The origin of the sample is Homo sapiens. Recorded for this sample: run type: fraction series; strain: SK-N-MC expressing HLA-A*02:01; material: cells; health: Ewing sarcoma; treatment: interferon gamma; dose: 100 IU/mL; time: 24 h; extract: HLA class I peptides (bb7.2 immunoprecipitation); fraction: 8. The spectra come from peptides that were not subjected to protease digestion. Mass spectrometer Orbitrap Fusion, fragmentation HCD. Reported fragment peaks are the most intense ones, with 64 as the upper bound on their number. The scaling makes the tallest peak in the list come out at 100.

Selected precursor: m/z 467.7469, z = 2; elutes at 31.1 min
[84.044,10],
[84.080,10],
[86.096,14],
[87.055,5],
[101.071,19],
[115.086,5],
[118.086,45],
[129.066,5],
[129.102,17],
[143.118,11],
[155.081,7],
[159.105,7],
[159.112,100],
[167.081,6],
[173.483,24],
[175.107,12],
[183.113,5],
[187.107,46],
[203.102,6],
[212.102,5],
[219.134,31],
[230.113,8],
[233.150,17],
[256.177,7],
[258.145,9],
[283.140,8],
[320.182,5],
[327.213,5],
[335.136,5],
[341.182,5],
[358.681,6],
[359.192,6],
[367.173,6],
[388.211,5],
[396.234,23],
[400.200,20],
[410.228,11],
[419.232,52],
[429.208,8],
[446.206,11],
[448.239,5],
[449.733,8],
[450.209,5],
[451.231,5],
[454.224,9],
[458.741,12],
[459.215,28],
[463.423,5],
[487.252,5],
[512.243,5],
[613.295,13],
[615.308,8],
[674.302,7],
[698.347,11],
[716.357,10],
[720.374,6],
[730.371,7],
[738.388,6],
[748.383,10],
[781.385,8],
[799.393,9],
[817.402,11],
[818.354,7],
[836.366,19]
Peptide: SVATQQTTV
Reliability: very high
Mods: none
Elemental formula: C38H67N11O16
Error: +2.7 ppm
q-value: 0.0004
Protein: Nebulin (NEB, P20929)
Residues: 8449-8457
Observed mass: 933.479 Da
Ion assignments: a2 = 159.112 | b2 = 187.107 | y1 = 118.086 | y2 = 219.134 | internal TQQT = 459.215 | imm Q = 101.071 | p-H2O²⁺ = 458.741 | internal TT-CO = 175.107 | b8 = 817.402 | b7-H2O = 698.347 | b7 = 716.357 | y7 = 748.383 | imm Q-NH3 = 84.044 | b8-H2O = 799.393 | b3 = 258.145 | internal TQ = 230.113 | b6 = 615.308 | internal ATQQ = 429.208 | y7-H2O = 730.371 | internal TT = 203.102 | b4 = 359.192 | y4 = 448.239 | y3 = 320.182 | internal TQ-H2O = 212.102 | b4-H2O = 341.182 | b5 = 487.252